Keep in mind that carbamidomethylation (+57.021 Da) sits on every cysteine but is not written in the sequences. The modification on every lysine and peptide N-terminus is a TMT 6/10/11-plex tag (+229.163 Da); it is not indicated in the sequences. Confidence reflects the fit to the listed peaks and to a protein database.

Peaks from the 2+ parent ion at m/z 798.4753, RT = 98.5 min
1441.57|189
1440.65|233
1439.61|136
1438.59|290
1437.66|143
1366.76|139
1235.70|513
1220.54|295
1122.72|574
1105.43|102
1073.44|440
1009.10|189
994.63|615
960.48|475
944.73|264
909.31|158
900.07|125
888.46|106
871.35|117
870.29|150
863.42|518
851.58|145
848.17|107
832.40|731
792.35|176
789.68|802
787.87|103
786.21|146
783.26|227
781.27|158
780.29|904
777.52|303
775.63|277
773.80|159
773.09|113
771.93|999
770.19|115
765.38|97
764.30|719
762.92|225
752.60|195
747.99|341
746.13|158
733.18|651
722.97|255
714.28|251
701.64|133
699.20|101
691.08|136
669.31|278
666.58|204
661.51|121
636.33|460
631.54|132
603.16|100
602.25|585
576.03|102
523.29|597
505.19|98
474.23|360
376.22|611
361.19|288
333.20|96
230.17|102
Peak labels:
* 376.22 = y_1
* 523.29 = y_2
* 636.33 = y_3
* 764.30 = y_4
* 863.42 = y_5
* 994.63 = y_6
* 1122.72 = y_7
* 1235.70 = y_8
* 361.19 = b_1
* 474.23 = b_2
* 602.25 = b_3
* 832.40 = b_5
* 960.48 = b_6
* 1073.44 = b_7
* 1220.54 = b_8
* 505.19 = y_2-H2O
* 333.20 = a_1
* 789.68 = parent-H2O(2+)
* 603.16 = b_3 iso1
* 765.38 = y_4 iso1
Putative peptide: MLQMVQLFK
Estimated confidence: secure
Other candidates: none in contention
Modified residues: only the fixed ones | Theoretical neutral mass: 1594.9345 Da | Protein: SEC14 domain and spectrin repeat-containing protein 1 (Sestd1, Q80UK0) | Taxon: Mus musculus | Measured neutral mass: 1594.936 Da | Stretches of unproven order: none

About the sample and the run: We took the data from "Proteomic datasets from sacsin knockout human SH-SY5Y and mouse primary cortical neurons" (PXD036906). Organism(s): Mus musculus. The peptides result from digestion with trypsin. Precursors were fragmented using CID. Low-resolution MS/MS; allow 0.5 m/z on fragment masses.